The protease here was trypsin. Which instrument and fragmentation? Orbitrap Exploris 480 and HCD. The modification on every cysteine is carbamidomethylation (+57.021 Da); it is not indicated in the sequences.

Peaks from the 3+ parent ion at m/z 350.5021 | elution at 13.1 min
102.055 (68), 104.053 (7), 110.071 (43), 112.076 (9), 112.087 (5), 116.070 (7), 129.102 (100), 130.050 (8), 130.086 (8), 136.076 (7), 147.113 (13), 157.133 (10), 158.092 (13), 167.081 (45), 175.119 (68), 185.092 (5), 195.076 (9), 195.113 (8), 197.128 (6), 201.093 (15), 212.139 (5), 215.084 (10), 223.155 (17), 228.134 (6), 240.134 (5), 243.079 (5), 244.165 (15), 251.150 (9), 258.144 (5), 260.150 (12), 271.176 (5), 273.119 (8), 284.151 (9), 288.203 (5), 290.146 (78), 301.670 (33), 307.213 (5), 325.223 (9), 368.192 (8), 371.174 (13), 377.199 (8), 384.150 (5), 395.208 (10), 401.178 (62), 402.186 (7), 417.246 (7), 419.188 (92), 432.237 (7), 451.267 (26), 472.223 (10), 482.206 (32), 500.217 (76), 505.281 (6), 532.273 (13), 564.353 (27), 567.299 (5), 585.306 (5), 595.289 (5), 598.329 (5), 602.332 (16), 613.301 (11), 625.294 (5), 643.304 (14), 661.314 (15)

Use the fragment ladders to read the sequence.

Charge 3+ and m/z 350.5021 put the neutral mass of the precursor at 1048.484 Da.

y series, read from the C-terminus, beginning at water plus a proton (19.018):
y1 175.119: +156.101 = R
y2 290.146: +115.027 = D
y3 419.188: +129.042 = E
y4 532.273: +113.085 = L/I
y5 661.314: +129.041 = E
From the last y ion to the intact peptide (MH+): 388.18 = a stretch of undetermined residues

Putting the steps together: [388.18 Da]ELEDR. This is not a full sequence. Leu and Ile weigh the same, so both are written L.

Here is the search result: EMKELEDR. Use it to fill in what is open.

388.18 Da is EMK, whose residues add up to 388.178.
The whole peptide comes to 1048.486 Da, against 1048.484 measured.

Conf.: very high
Ions assigned: 175.12 is y1, 290.15 is y2, 419.19 is y3, 532.27 is y4, 661.31 is y5, 395.21 is y6++, 158.09 is y1-NH3, 273.12 is y2-NH3, 401.18 is y3-H2O, 201.09 is y3-H2O++, 643.30 is y5-H2O, 243.08 is b2-H2O, 371.17 is b3-H2O, 500.22 is b4-H2O, 613.30 is b5-H2O, 102.06 is a1, 240.13 is int KE-H2O, 258.14 is int KE, 104.05 is immonium M, 112.09 is immonium R-NH3